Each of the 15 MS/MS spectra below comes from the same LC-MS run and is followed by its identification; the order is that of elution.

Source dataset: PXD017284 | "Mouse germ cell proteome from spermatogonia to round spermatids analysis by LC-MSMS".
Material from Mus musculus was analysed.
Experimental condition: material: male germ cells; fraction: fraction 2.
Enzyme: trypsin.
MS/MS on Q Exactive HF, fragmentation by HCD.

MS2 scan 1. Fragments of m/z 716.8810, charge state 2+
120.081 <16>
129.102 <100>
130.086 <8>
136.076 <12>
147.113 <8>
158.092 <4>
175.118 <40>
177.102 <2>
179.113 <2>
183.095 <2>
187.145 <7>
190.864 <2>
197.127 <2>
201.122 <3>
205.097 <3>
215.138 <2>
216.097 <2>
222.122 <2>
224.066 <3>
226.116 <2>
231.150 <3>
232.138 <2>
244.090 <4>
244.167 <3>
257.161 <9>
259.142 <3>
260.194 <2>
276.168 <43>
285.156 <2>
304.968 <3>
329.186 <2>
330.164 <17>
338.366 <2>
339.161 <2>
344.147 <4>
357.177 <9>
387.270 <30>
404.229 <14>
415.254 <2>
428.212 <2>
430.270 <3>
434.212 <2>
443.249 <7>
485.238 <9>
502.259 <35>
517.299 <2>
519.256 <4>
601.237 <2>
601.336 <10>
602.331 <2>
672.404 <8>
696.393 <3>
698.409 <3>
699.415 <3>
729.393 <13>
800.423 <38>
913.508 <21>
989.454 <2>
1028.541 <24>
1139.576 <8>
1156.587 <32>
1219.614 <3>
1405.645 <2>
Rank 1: FKQDIAQVPETR selected as M+1, good
Mods: none | Backbone bonds with an ion: 9 of 11 | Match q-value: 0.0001 | From protein: Zinc finger protein 655 (Znf655, Q9CZP3) | Position in protein: 111-122 | Protein's organism: Mus musculus | Neutral mass: 1431.747 Da (M+1 peak) | Order not fixed by the main ion series: F1-K2, P9-E10
Peaks accounted for: 175.118 [y1]; 502.259 [y4]; 601.336 [y5]; 729.393 [y6]; 800.423 [y7]; 913.508 [y8]; 1028.541 [y9]; 276.168 [b2]; 404.229 [b3]; 519.256 [b4]; 1156.587 [b10]; 158.092 [y1-NH3]; 485.238 [y4-NH3]; 259.142 [b2-NH3]; 1139.576 [b10-NH3]; 197.127 [internal-VP]; 216.097 [internal-QD-CO]; 244.090 [internal-QD]; 257.161 [internal-KQ]; 357.177 [internal-QDI]; 428.212 [internal-QDIA]; 120.081 [immonium F]

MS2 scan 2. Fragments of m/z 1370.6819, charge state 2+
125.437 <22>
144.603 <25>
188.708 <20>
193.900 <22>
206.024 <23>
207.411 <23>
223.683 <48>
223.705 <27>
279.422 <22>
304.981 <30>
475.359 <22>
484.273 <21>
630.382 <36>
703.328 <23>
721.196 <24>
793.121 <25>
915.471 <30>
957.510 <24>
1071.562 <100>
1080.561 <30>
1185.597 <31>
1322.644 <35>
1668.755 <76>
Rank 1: SKDKEDLVC[Carbamidomethyl]SAALHNPQESPATLTK selected as M+1, good
Mods: carbamidomethylation on C9 | Backbone bonds with an ion: 6 of 24 | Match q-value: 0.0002 | From protein: Reticulon-4 (Rtn4, Q99P72) | Position in protein: 311-335 | Protein's organism: Mus musculus | Neutral mass: 2739.349 Da (M+1 peak) | Order not fixed by the main ion series: S1-D6, L7-V8, C9-L13, P16-S19, P20-K25
Peaks accounted for: 630.382 [y6]; 1071.562 [y10]; 1185.597 [y11]; 1322.644 [y12]; 703.328 [b6]; 915.471 [b8]; 484.273 [internal-PATLT]

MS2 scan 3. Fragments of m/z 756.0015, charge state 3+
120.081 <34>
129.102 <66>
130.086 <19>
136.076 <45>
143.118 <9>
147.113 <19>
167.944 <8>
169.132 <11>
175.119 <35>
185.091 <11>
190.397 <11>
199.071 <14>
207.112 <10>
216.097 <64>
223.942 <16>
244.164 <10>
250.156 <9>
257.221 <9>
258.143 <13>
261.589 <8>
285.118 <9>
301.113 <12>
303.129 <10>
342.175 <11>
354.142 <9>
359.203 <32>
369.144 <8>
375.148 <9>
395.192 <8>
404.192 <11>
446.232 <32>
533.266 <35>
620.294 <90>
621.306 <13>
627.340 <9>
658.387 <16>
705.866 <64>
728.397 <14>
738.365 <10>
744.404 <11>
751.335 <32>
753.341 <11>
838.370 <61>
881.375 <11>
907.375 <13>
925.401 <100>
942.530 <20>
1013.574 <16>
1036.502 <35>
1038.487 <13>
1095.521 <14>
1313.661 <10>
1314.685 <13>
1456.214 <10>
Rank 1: SQSFNTDTTTSGISSMSSSPSR selected as M+1, firm
Mods: none | Backbone bonds with an ion: 12 of 21 | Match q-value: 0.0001 | From protein: Rapamycin-insensitive companion of mTOR (Rictor, Q6QI06) | Position in protein: 1216-1237 | Protein's organism: Mus musculus | Neutral mass: 2264.983 Da (M+1 peak) | Order not fixed by the main ion series: S1-Q2, F4-S11, P20-S21
Peaks accounted for: 175.119 [y1]; 359.203 [y3]; 446.232 [y4]; 533.266 [y5]; 620.294 [y6]; 751.335 [y7]; 838.370 [y8]; 925.401 [y9]; 1038.487 [y10]; 1095.521 [y11]; 216.097 [b2]; 303.129 [b3]; 342.175 [y3-NH3]; 199.071 [b2-NH3]; 285.118 [b3-H2O]; 185.091 [internal-SP]; 258.143 [internal-SGI]; 120.081 [immonium F]

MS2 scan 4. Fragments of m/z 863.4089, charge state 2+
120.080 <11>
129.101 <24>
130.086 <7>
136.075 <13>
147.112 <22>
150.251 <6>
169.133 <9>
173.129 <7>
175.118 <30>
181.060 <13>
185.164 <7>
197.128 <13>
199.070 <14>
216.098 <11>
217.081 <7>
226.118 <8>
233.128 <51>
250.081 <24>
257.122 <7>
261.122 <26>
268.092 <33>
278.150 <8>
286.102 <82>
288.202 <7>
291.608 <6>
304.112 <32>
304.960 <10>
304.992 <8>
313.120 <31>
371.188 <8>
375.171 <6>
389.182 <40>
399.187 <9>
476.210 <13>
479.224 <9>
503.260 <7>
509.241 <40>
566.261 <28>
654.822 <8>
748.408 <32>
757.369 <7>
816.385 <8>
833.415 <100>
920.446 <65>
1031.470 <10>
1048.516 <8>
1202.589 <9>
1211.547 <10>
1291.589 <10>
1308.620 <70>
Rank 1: ESSLPYQSPGLSNSMK selected as M+1, firm
Mods: none | Backbone bonds with an ion: 9 of 15 | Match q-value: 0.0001 | Neutral mass: 1724.803 Da (M+1 peak) | Order not fixed by the main ion series: E1-S2, P5-Q7, P9-L11, N13-S14
Peaks accounted for: 147.112 [y1]; 278.150 [y2]; 479.224 [y4]; 566.261 [y5]; 833.415 [y8]; 920.446 [y9]; 1308.620 [y12]; 217.081 [b2]; 304.112 [b3]; 129.101 [y1-H2O]; 130.086 [y1-NH3]; 261.122 [y2-NH3]; 816.385 [y8-NH3]; 1031.470 [y10-NH3]; 1291.589 [y12-NH3]; 199.070 [b2-H2O]; 286.102 [b3-H2O]; 399.187 [b4-H2O]; 216.098 [internal-QS]; 389.182 [internal-PYQ]; 476.210 [internal-PYQS]; 136.075 [immonium Y]

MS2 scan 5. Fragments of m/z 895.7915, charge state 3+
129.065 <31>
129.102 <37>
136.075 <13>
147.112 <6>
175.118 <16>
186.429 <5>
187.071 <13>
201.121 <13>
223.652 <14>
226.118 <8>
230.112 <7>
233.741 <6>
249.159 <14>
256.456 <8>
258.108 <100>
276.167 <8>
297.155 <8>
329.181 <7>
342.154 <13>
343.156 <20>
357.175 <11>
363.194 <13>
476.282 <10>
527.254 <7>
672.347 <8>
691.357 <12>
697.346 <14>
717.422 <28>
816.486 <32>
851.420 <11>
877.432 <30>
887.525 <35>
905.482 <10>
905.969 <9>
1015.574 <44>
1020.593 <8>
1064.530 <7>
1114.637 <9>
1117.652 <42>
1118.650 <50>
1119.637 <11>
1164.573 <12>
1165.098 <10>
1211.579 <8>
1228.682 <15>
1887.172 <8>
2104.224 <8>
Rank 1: AGEVTSSEIHNSKDNVQAVQLLSTR selected as M+2, good
Mods: none | Backbone bonds with an ion: 14 of 24 | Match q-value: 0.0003 | From protein: Cytoskeleton-associated protein 2 (Ckap2, Q3V1H1) | Position in protein: 107-131 | Protein's organism: Mus musculus | Neutral mass: 2684.353 Da (M+2 peak) | Order not fixed by the main ion series: A1-G2, T5-I9, H10-D14, Q20-L21
Peaks accounted for: 175.118 [y1]; 276.167 [y2]; 363.194 [y3]; 476.282 [y4]; 717.422 [y6]; 816.486 [y7]; 887.525 [y8]; 1015.574 [y9]; 1114.637 [y10]; 1228.682 [y11]; 905.482 [y16++]; 129.065 [b2]; 258.108 [b3]; 357.175 [b4]; 527.254 [b6-H2O]; 230.112 [a3]; 329.181 [a4]; 187.071 [internal-GE]; 201.121 [internal-VT]

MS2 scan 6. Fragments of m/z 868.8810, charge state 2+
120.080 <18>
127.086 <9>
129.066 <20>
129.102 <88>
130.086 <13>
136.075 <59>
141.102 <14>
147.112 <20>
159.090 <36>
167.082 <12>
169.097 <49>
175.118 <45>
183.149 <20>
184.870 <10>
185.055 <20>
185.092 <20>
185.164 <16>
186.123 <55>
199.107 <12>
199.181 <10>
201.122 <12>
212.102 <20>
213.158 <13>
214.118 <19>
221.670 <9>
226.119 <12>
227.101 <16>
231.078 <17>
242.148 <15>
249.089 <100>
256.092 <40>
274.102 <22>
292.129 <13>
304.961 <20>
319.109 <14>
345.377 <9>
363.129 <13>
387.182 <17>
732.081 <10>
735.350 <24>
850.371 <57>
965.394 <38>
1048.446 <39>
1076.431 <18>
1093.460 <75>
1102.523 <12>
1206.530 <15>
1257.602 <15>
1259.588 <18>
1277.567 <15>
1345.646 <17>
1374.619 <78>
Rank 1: M[Oxidation]TNPAIQN[Deamidated]DFSYYR, firm
Mods: oxidation on M1 and deamidation on N8 | Backbone bonds with an ion: 9 of 13 | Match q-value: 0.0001 | From protein: CYFIP-related Rac1 interactor B (Cyrib, Q921M7) | Position in protein: 147-160 | Protein's organism: Mus musculus | Neutral mass: 1735.747 Da | Order not fixed by the main ion series: M1-T2, F10-Y13
Peaks accounted for: 175.118 [y1]; 735.350 [y5]; 850.371 [y6]; 965.394 [y7]; 1093.460 [y8]; 1206.530 [y9]; 1277.567 [y10]; 1374.619 [y11]; 249.089 [b2]; 363.129 [b3]; 1076.431 [y8-NH3]; 1259.588 [y10-H2O]; 185.092 [b2-CH4SO]; 231.078 [b2-H2O]; 141.102 [internal-PA-CO]; 169.097 [internal-PA]; 212.102 [internal-NP]; 242.148 [internal-IQ]; 120.080 [immonium F]; 136.075 [immonium Y]

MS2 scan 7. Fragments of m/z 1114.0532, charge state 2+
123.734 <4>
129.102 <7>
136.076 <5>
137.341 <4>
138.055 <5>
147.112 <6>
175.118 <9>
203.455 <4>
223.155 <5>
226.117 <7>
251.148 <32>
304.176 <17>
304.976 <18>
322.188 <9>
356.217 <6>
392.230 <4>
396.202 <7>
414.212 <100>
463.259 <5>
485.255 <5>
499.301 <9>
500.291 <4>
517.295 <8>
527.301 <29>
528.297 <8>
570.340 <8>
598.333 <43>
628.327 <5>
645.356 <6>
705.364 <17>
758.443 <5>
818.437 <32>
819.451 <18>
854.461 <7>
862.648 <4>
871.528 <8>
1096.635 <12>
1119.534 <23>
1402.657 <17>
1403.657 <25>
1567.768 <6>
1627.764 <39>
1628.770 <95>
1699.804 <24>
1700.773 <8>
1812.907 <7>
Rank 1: YLHLAPQPADGEDLPAYQAR selected as M+2, good
Mods: none | Backbone bonds with an ion: 8 of 19 | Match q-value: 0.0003 | Neutral mass: 2226.092 Da (M+2 peak) | Order not fixed by the main ion series: Y1-H3, P6-Q7, P8-D10, G11-D13, P15-A19
Peaks accounted for: 175.118 [y1]; 705.364 [y6]; 818.437 [y7]; 1119.534 [y10]; 1402.657 [y13]; 1627.764 [y15]; 414.212 [b3]; 527.301 [b4]; 598.333 [b5]; 396.202 [b3-H2O]; 499.301 [a4]; 570.340 [a5]; 223.155 [internal-LH-CO]; 226.117 [internal-PQ]; 251.148 [internal-LH]; 322.188 [internal-HLA]; 136.076 [immonium Y]; 1403.657 [y13 isotope]; 1628.770 [y15 isotope]

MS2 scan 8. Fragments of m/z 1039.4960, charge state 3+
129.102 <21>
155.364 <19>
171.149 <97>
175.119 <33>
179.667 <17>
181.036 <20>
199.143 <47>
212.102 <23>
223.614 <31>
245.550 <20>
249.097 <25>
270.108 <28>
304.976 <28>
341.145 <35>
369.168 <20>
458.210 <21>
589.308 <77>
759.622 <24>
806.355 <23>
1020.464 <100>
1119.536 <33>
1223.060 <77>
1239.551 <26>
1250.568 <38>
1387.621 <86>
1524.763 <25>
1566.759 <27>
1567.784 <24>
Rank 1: VVEGTALSASQDNPSSAIHMVSQTDTQGQR selected as M+2, good
Mods: none | Backbone bonds with an ion: 8 of 29 | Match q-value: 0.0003 | From protein: Histone H4 transcription factor (Hinfp, Q8K1K9) | Position in protein: 444-473 | Protein's organism: Mus musculus | Neutral mass: 3115.466 Da (M+2 peak) | Order not fixed by the main ion series: E3-L7, S8-I18, S22-D25, T26-Q29
Peaks accounted for: 175.119 [y1]; 589.308 [y5]; 1020.464 [y9]; 1119.536 [y10]; 1250.568 [y11]; 1387.621 [y12]; 1223.060 [y23++]; 199.143 [b2]; 458.210 [y8-H2O++]; 171.149 [a2]; 212.102 [internal-NP]

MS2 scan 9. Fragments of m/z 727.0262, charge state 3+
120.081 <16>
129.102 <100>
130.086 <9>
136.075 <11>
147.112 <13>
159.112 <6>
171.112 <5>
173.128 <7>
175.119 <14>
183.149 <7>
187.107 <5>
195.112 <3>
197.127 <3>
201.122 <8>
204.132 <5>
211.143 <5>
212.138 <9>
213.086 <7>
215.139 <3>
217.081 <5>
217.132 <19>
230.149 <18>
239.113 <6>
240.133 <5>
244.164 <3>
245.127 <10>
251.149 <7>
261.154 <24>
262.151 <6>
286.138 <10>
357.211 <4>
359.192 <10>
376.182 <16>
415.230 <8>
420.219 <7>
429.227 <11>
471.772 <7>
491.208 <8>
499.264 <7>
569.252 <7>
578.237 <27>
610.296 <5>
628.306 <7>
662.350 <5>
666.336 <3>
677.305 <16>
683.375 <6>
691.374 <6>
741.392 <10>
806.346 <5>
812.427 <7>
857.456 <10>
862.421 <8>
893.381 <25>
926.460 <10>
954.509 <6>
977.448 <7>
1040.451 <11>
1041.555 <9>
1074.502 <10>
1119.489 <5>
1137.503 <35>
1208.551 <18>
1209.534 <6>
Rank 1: TKEIFTHLAPFSEVSDDGGK selected as M+1, firm
Mods: none | Backbone bonds with an ion: 15 of 19 | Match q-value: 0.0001 | From protein: DENN domain-containing protein 10 (Dennd10, Q9D8N2) | Position in protein: 305-324 | Protein's organism: Mus musculus | Neutral mass: 2178.057 Da (M+1 peak) | Order not fixed by the main ion series: T1-K2, I4-H7
Peaks accounted for: 147.112 [y1]; 204.132 [y2]; 261.154 [y3]; 376.182 [y4]; 491.208 [y5]; 578.237 [y6]; 677.305 [y7]; 806.346 [y8]; 893.381 [y9]; 1040.451 [y10]; 1137.503 [y11]; 569.252 [y11++]; 1208.551 [y12]; 230.149 [b2]; 359.192 [b3]; 857.456 [b7]; 429.227 [b7++]; 1041.555 [b9]; 129.102 [y1-H2O]; 130.086 [y1-NH3]; 187.107 [y2-NH3]; 1119.489 [y11-H2O]; 212.138 [b2-H2O]; 420.219 [b7-H2O++]; 217.081 [internal-SE]; 217.132 [internal-PF-CO]; 239.113 [internal-TH]; 245.127 [internal-PF]; 251.149 [internal-HL]; 499.264 [internal-IFTH]; 120.081 [immonium F]

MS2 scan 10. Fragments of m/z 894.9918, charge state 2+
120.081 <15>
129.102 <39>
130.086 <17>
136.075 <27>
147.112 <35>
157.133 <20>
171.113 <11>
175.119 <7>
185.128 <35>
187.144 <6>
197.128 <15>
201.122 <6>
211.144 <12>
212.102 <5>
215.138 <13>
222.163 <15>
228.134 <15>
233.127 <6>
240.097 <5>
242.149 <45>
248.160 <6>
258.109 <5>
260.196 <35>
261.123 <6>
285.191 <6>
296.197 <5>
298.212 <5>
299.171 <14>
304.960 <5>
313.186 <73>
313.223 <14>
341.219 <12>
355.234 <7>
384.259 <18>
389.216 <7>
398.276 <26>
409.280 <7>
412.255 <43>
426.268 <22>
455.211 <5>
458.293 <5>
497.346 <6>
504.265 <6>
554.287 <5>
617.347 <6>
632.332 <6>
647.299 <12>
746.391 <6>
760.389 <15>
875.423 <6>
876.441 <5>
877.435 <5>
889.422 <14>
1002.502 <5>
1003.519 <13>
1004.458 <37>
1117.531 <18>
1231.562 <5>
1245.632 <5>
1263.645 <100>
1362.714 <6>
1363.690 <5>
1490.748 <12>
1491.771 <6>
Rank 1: IALGAVPYKEEIEDLK selected as M+1, firm
Mods: none | Backbone bonds with an ion: 12 of 15 | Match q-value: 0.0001 | From protein: Centromere-associated protein E (Cenpe, Q6RT24) | Position in protein: 2222-2237 | Protein's organism: Mus musculus | Neutral mass: 1787.969 Da (M+1 peak) | Order not fixed by the main ion series: I1-A2, P7-Y8, E13-D14
Peaks accounted for: 147.112 [y1]; 260.196 [y2]; 504.265 [y4]; 617.347 [y5]; 746.391 [y6]; 875.423 [y7]; 1003.519 [y8]; 1263.645 [y10]; 632.332 [y10++]; 1362.714 [y11]; 1490.748 [y13]; 185.128 [b2]; 298.212 [b3]; 355.234 [b4]; 426.268 [b5]; 129.102 [y1-H2O]; 130.086 [y1-NH3]; 1245.632 [y10-H2O]; 157.133 [a2]; 398.276 [a5]; 228.134 [internal-GAV]; 242.149 [internal-ALG]; 313.186 [internal-ALGA]; 341.219 [internal-LGAV]; 389.216 [internal-PYK]; 647.299 [internal-PYKEE]; 760.389 [internal-PYKEEI]; 136.075 [immonium Y]

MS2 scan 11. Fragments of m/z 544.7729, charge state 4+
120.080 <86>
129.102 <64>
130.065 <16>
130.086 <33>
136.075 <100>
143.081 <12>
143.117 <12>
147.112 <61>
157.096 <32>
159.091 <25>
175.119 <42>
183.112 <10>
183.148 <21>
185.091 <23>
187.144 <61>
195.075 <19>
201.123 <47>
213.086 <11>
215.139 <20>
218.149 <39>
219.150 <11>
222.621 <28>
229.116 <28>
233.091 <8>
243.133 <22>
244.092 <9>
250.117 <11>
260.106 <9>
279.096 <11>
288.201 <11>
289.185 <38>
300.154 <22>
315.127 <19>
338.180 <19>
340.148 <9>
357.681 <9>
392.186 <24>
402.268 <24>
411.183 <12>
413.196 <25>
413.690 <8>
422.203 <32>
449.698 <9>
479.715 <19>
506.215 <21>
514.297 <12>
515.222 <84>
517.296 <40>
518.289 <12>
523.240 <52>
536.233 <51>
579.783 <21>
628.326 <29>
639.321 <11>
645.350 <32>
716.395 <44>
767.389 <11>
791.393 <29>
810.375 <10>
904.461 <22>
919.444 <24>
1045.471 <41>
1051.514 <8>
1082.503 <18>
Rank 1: KHELMQYDLETAAQDLAAK selected as M+1, firm
Mods: none | Backbone bonds with an ion: 11 of 18 | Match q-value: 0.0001 | Neutral mass: 2175.062 Da (M+1 peak) | Order not fixed by the main ion series: K1-M5, Y7-D8, E10-A12
Peaks accounted for: 147.112 [y1]; 218.149 [y2]; 289.185 [y3]; 402.268 [y4]; 517.296 [y5]; 645.350 [y6]; 716.395 [y7]; 639.321 [b5]; 767.389 [b6]; 1045.471 [b8]; 523.240 [b8++]; 579.783 [b9++]; 129.102 [y1-H2O]; 130.086 [y1-NH3]; 201.123 [y2-NH3]; 628.326 [y6-NH3]; 300.154 [internal-DLA]; 315.127 [internal-AQD]; 136.075 [immonium Y]; 219.150 [y2 isotope]

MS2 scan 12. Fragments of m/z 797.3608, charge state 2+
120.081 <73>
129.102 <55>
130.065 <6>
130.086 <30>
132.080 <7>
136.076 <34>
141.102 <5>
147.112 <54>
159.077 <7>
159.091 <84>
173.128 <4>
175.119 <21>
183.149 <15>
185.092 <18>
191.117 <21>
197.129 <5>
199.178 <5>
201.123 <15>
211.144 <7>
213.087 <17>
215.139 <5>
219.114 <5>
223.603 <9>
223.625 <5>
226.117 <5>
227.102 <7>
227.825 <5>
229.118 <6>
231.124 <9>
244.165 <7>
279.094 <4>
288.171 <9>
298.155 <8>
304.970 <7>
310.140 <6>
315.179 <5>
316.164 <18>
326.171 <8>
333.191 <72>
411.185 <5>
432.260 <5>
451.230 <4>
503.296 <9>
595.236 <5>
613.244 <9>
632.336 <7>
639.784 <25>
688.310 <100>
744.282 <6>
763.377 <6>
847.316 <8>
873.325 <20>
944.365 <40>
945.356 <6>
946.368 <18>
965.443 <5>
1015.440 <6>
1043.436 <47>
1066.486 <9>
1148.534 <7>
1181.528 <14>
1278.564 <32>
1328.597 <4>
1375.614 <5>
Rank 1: FAPPDTSDMEAVWK, firm
Mods: none | Backbone bonds with an ion: 10 of 13 | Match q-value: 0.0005 | From protein: Vesicle-associated membrane protein-associated protein B (Vapb, Q9QY76) | Position in protein: 94-107 | Protein's organism: Mus musculus | Neutral mass: 1592.707 Da | Peptide ends: one end was not made by the enzyme | Order not fixed by the main ion series: F1-A2, P4-D5, S7-D8
Peaks accounted for: 147.112 [y1]; 333.191 [y2]; 432.260 [y3]; 503.296 [y4]; 632.336 [y5]; 763.377 [y6]; 965.443 [y8]; 1066.486 [y9]; 1278.564 [y11]; 639.784 [y11++]; 1375.614 [y12]; 688.310 [y12++]; 219.114 [b2]; 316.164 [b3]; 129.102 [y1-H2O]; 130.086 [y1-NH3]; 315.179 [y2-H2O]; 298.155 [b3-H2O]; 191.117 [a2]; 288.171 [a3]; 185.092 [internal-PD-CO]; 213.087 [internal-PD]; 310.140 [internal-PPD]; 411.185 [internal-PPDT]; 613.244 [internal-PPDTSD]; 120.081 [immonium F]; 159.091 [immonium W]

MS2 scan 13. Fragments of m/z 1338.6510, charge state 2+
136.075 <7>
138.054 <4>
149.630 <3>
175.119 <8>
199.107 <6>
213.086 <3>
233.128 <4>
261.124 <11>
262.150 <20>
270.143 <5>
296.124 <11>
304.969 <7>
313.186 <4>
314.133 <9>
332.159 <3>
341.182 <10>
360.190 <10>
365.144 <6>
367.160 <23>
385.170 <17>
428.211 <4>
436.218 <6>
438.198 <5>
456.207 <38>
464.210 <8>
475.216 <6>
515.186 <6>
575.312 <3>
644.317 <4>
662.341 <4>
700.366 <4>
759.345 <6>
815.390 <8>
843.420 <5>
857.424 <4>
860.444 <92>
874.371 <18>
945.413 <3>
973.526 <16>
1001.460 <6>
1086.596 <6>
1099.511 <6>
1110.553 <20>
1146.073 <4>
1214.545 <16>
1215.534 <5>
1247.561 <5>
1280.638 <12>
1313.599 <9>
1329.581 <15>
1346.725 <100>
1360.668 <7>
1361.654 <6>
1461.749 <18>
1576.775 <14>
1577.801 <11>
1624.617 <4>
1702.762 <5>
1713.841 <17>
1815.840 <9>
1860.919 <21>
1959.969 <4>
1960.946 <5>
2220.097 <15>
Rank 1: DPTAAPYVFHDDPYLIPTSALESR selected as M+1, firm
Mods: none | Backbone bonds with an ion: 18 of 23 | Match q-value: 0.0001 | From protein: Small ribosomal subunit protein mS39 (Ptcd3, Q14C51) | Position in protein: 82-105 | Protein's organism: Mus musculus | Neutral mass: 2675.287 Da (M+1 peak) | Order not fixed by the main ion series: P6-Y7, P13-Y14, P17-T18, A20-E22
Peaks accounted for: 175.119 [y1]; 262.150 [y2]; 575.312 [y5]; 662.341 [y6]; 860.444 [y8]; 973.526 [y9]; 1086.596 [y10]; 1346.725 [y12]; 1461.749 [y13]; 1576.775 [y14]; 1713.841 [y15]; 857.424 [y15++]; 1860.919 [y16]; 1959.969 [y17]; 2220.097 [y19]; 1110.553 [y19++]; 1146.073 [y20++]; 1280.638 [y23++]; 213.086 [b2]; 314.133 [b3]; 385.170 [b4]; 456.207 [b5]; 815.390 [b8]; 1099.511 [b10]; 1214.545 [b11]; 1329.581 [b12]; 1702.762 [b15]; 1815.840 [b16]; 843.420 [y8-NH3]; 296.124 [b3-H2O]; 367.160 [b4-H2O]; 438.198 [b5-H2O]; 428.211 [a5]; 199.107 [internal-PT]; 233.128 [internal-PY-CO]; 261.124 [internal-PY]; 270.143 [internal-PTA]; 332.159 [internal-APY]; 341.182 [internal-PTAA]; 360.190 [internal-PYV]; 515.186 [internal-FHDD]; 644.317 [internal-PYVFH]; 759.345 [internal-PYVFHD]; 136.075 [immonium Y]

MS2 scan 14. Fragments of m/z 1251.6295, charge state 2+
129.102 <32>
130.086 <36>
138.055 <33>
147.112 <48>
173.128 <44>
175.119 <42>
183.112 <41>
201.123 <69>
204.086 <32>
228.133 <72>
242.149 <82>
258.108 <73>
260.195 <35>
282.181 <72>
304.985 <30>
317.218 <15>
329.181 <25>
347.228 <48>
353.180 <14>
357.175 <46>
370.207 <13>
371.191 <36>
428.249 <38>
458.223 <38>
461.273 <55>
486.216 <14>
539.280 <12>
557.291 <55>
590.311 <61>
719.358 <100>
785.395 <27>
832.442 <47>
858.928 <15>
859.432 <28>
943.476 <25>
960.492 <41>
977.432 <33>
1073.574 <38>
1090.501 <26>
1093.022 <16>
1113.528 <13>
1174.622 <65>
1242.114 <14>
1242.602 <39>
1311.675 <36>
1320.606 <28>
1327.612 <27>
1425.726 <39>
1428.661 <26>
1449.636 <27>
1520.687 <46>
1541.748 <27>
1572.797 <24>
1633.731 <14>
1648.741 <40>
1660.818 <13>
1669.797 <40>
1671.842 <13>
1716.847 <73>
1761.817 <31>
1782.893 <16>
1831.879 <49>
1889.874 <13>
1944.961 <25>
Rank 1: VTVQELDGSFNHTLQIEENSLK selected as M+1, firm
Mods: none | Backbone bonds with an ion: 18 of 21 | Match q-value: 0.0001 | From protein: Transcription initiation factor TFIID subunit 2 (Taf2, Q8C176) | Position in protein: 556-577 | Protein's organism: Mus musculus | Neutral mass: 2501.244 Da (M+1 peak) | Order not fixed by the main ion series: V1-T2, V3-Q4, G8-S9
Peaks accounted for: 147.112 [y1]; 260.195 [y2]; 347.228 [y3]; 461.273 [y4]; 590.311 [y5]; 719.358 [y6]; 832.442 [y7]; 960.492 [y8]; 1073.574 [y9]; 1174.622 [y10]; 1311.675 [y11]; 1425.726 [y12]; 1572.797 [y13]; 1716.847 [y15]; 858.928 [y15++]; 1831.879 [y16]; 1944.961 [y17]; 201.123 [b2]; 428.249 [b4]; 557.291 [b5]; 785.395 [b7]; 1327.612 [b12]; 1428.661 [b13]; 1541.748 [b14]; 1669.797 [b15]; 1782.893 [b16]; 129.102 [y1-H2O]; 130.086 [y1-NH3]; 943.476 [y8-NH3]; 1093.022 [y19-NH3++]; 183.112 [b2-H2O]; 282.181 [b3-H2O]; 539.280 [b5-H2O]; 173.128 [a2]; 1242.114 [p-H2O++]; 1242.602 [p-NH3++]; 228.133 [internal-VQ]; 242.149 [internal-LQ]; 258.108 [internal-QE]; 329.181 [internal-TVQ]; 353.180 [internal-QEL-H2O]; 357.175 [internal-VQE]; 371.191 [internal-QEL]; 458.223 [internal-TVQE]; 486.216 [internal-QELD]; 859.432 [y15++ isotope]

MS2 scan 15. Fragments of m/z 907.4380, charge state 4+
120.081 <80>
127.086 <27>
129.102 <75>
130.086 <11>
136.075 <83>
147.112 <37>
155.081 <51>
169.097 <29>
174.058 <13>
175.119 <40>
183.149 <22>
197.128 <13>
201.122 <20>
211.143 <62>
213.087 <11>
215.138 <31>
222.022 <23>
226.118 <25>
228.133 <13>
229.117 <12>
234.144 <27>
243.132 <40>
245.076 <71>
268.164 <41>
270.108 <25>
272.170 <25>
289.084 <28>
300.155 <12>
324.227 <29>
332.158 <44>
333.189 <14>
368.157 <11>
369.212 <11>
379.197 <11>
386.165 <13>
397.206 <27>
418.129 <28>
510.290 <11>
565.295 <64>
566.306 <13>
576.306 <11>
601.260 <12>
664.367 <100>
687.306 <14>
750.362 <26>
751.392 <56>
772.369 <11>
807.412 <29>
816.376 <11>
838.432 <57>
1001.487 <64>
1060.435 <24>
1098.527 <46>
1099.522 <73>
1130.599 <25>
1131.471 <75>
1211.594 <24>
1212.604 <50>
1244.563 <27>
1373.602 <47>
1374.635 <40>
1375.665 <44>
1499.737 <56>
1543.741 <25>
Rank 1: KLDDQSEDEALELEGPLIMPGSGSIYSSPGLYSK selected as M+1, good
Mods: none | Backbone bonds with an ion: 14 of 33 | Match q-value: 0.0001 | From protein: Fermitin family homolog 2 (Fermt2, Q8CIB5) | Position in protein: 154-187 | Protein's organism: Mus musculus | Neutral mass: 3625.723 Da (M+1 peak) | Order not fixed by the main ion series: K1-E7, D8-E9, L13-M19, P20-I25, P29-G30
Peaks accounted for: 147.112 [y1]; 234.144 [y2]; 397.206 [y3]; 510.290 [y4]; 664.367 [y6]; 751.392 [y7]; 838.432 [y8]; 1001.487 [y9]; 1499.737 [y15]; 750.362 [y15++]; 816.376 [b7]; 1060.435 [b9]; 1131.471 [b10]; 1244.563 [b11]; 1373.602 [b12]; 687.306 [b12++]; 129.102 [y1-H2O]; 130.086 [y1-NH3]; 379.197 [y3-H2O]; 268.164 [internal-GPL]; 300.155 [internal-LEG]; 324.227 [internal-PLI]; 386.165 [internal-PGSGS]; 136.075 [immonium Y]